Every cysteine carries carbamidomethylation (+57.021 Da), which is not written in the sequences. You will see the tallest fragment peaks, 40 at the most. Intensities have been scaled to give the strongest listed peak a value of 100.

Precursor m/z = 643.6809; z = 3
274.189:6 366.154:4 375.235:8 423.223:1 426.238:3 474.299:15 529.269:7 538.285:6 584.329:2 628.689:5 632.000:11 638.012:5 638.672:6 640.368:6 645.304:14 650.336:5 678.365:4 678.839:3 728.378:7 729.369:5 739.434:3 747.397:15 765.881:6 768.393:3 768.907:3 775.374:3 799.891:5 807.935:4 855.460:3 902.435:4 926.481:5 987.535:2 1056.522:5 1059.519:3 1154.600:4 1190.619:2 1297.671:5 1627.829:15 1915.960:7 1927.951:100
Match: KATPEIVDNK(hib)DGTVTVR
Probability correct: 0.90
Mods: hydroxyisobutyrylation on K10; Backbone bonds with an ion: 8 of 16; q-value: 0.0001; Protein match: Filamin-B (Flnb, Q80X90); Organism: Mus musculus
Peak assignments: {"y2": 274.189, "y3": 375.235, "y4": 474.299, "y7": 747.397, "y9++": 538.285, "y10": 1190.619, "b6": 640.368, "b7": 739.434, "b11": 1297.671, "b13++": 728.378, "b14-H2O++": 768.907, "prec-NH3+++": 638.012}

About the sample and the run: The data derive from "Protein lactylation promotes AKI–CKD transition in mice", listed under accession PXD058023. The origin of the sample is Mus musculus. Conditions of this sample: material: kidney. The digesting enzyme was trypsin. Measured on timsTOF Pro. Fragments with a clear isotope pattern were recalculated as singly charged ions.